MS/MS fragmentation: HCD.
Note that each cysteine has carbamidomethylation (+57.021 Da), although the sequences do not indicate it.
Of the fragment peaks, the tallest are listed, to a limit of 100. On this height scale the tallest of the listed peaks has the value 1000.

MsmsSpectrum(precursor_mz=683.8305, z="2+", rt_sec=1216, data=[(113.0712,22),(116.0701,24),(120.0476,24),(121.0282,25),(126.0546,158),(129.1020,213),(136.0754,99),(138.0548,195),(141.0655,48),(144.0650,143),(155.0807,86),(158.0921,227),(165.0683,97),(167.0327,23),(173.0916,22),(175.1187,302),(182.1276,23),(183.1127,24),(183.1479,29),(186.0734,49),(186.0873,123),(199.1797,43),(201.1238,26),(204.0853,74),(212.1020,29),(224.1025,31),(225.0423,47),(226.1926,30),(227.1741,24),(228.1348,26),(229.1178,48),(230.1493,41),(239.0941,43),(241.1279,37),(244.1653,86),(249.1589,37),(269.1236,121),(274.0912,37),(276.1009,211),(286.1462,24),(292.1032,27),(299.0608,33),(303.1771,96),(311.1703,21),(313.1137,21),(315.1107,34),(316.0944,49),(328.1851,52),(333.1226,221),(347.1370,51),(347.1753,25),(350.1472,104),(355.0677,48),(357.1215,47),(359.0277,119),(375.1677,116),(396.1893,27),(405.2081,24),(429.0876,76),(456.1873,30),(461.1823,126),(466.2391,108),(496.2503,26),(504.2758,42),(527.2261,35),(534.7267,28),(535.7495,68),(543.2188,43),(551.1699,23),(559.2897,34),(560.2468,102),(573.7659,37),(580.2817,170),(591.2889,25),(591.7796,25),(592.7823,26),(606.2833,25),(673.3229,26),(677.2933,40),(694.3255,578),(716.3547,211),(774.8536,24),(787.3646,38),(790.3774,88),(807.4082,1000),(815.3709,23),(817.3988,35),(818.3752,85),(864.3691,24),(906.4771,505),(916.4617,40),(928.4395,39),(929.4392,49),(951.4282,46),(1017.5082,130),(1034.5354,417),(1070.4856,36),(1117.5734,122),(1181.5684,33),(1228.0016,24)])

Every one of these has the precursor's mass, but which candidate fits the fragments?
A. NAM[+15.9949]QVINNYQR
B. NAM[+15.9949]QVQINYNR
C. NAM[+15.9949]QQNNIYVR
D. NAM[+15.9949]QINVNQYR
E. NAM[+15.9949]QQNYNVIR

The answer is A, NAM[+15.9949]QVINNYQR. For the b and y ions, the match counts are 14 for A, 10 for B, 8 for C, 11 for D and 8 for E.

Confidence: 0.99
Marked peaks: 136.0754 imm Y, 158.0921 a2, 175.1187 y1, 186.0873 b2, 228.1348 internal QV, 269.1236 b3-CH4SO, 276.1009 internal M[+15.9949]Q, 303.1771 y2, 315.1107 b3-H2O, 316.0944 b3-NH3, 333.1226 b3, 347.1370 internal AM[+15.9949]Q, 375.1677 internal M[+15.9949]QV, 461.1823 b4, 466.2391 y3, 496.2503 b5-CH4SO, 543.2188 b5-NH3, 559.2897 y9-CH4SO²⁺, 560.2468 b5, 580.2817 y4, 591.2889 y9²⁺, 677.2933 y5-NH3, 694.3255 y5, 790.3774 y6-NH3, 807.4082 y6, 906.4771 y7, 1017.5082 y8-NH3, 1034.5354 y8, 1117.5734 y9-CH4SO, 1181.5684 y9